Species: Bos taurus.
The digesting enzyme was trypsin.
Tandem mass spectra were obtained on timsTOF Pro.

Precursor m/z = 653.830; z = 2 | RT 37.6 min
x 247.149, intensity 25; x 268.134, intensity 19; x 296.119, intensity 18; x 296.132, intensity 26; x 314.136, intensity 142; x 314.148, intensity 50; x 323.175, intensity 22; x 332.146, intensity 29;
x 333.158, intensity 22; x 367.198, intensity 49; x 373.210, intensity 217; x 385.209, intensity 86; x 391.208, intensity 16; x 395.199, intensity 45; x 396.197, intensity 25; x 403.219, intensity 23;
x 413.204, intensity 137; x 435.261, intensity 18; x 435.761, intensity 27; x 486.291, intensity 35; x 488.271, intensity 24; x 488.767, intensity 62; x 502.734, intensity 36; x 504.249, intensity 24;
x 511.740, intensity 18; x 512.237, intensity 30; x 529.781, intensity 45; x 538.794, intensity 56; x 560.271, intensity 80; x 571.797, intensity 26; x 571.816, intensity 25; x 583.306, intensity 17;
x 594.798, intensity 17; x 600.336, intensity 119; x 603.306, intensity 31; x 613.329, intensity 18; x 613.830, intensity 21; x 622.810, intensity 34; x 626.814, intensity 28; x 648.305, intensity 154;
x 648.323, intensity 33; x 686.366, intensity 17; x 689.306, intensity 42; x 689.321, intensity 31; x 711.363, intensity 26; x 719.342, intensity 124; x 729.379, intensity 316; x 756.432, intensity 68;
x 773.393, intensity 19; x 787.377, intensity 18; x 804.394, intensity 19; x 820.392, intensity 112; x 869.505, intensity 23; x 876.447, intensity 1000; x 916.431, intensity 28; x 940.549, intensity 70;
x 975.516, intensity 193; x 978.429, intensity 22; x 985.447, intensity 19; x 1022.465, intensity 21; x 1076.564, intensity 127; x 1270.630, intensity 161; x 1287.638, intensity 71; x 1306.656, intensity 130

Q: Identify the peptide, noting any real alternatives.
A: ETTVFENLPEK
Conf.: secure, 99%

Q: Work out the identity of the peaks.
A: 373.21 y3, 486.29 y4, 600.34 y5, 729.38 y6, 876.45 y7, 975.52 y8, 1076.56 y9, 332.15 b3, 583.31 y5-NH3, 711.36 y6-H2O, 529.78 y9-H2O 2+, 314.14 b3-H2O, 413.20 b4-H2O, 560.27 b5-H2O, 689.32 b6-H2O, 1306.66 prec, 504.25 FENL internal

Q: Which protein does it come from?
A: Lactotransferrin (LTF, P24627), residues 230 to 240 (other genes whose proteins hold it: 4).

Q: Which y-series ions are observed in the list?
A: y3, y4, y5, y6, y7, y8 and y9.

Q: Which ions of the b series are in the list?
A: b3.